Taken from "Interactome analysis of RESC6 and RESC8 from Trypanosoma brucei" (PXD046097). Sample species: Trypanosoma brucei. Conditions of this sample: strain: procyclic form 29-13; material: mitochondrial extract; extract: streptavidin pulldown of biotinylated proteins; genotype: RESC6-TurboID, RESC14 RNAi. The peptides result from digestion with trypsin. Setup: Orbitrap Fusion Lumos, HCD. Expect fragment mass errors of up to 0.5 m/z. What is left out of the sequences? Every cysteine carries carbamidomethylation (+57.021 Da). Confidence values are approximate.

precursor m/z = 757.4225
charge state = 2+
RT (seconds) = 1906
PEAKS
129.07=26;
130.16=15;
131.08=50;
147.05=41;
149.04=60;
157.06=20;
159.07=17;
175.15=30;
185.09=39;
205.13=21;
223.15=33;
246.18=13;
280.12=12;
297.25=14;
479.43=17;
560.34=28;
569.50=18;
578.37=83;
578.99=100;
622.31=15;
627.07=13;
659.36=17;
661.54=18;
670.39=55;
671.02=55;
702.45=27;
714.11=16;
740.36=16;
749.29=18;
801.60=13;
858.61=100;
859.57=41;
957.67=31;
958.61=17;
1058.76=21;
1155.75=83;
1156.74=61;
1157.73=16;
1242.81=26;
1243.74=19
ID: SSPSPTVGVNSVVKR (confidence 0.99)
Formula: C64H112N20O22; Calculated monoisotopic mass: 1512.8260 Da; Bonds covered: 8 of 14; Taxon: Trypanosoma brucei; Precursor neutral mass: 1512.830 Da
Matched peaks:
- y(6), 702.45
- y(7), 801.60
- y(8), 858.61
- y(9), 957.67
- y(9) 2+, 479.43
- y(10), 1058.76
- y(11), 1155.75
- y(11) 2+, 578.37
- y(12), 1242.81
- y(14) 2+, 714.11
- y(11)-H2O 2+, 569.50
- b(2)-H2O, 157.06
- a(2), 147.05
- b(2) or y(1), 175.15
- y(13)-H2O 2+ or b(14)-H2O 2+, 661.54
- y(13) 2+ or b(14) 2+, 670.39
- prec-NH3 2+, 749.29
- y(8) M+1, 859.57
- y(9) M+1, 958.61
- y(11) M+1, 1156.74
- y(12) M+1, 1243.74